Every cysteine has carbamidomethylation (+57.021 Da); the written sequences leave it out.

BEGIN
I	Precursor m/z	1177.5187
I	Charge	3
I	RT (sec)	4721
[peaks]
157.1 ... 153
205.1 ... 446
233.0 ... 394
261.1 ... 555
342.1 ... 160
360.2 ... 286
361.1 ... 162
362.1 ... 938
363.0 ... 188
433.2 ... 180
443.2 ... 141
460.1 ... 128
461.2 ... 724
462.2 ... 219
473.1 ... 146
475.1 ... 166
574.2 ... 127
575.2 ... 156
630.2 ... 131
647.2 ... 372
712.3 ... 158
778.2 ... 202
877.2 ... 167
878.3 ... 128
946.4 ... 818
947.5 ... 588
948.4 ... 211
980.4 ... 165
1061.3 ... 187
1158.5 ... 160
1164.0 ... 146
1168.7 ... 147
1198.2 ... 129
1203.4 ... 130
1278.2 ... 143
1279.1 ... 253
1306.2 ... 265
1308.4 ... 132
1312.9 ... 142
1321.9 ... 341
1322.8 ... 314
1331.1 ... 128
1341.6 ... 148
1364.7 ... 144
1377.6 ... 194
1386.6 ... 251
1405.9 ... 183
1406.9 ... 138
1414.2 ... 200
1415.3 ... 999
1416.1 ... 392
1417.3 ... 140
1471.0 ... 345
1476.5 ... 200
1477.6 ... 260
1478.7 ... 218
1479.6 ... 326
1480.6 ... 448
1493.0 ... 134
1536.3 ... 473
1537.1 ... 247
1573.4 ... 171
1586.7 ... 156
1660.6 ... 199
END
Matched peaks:
a2: 205.1
b2: 233.0
y3: 261.1
y4-H2O: 342.1
y4: 360.2
b3: 362.1
b3 iso1: 363.0
a4: 433.2
b4-H2O or y5-H2O: 443.2
b4 or y5: 461.2
b5: 574.2
y6-NH3: 630.2
y6: 647.2
y7: 778.2
y9: 946.4
y9 iso1: 947.5
y10: 1061.3
y22++: 1198.2
y23++: 1278.2
y24++: 1321.9
b24++: 1341.6
y25++: 1386.6
y27++: 1479.6
Matches:
- TMEVLEGESCSFECVLSHESASDPAMWTVGGK - confident, 99%
Molecular formula: C148H228N38O54S4 | Calculated mass: 3529.5146 Da | Bonds covered: 14 of 31

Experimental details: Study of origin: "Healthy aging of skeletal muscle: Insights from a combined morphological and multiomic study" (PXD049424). organism=Homo sapiens. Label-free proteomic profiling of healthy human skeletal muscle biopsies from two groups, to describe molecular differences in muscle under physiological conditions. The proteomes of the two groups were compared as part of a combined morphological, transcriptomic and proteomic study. Recorded for this sample: material: skeletal muscle biopsy; clinical group: healthy (no neuromuscular disorder); extract: whole tissue protein lysate, tryptic digest. The peptides come from proteins digested with trypsin. Peptides were fragmented with HCD and the spectra were recorded on Orbitrap Fusion Lumos. Low-resolution MS/MS; allow 0.5 m/z on fragment masses.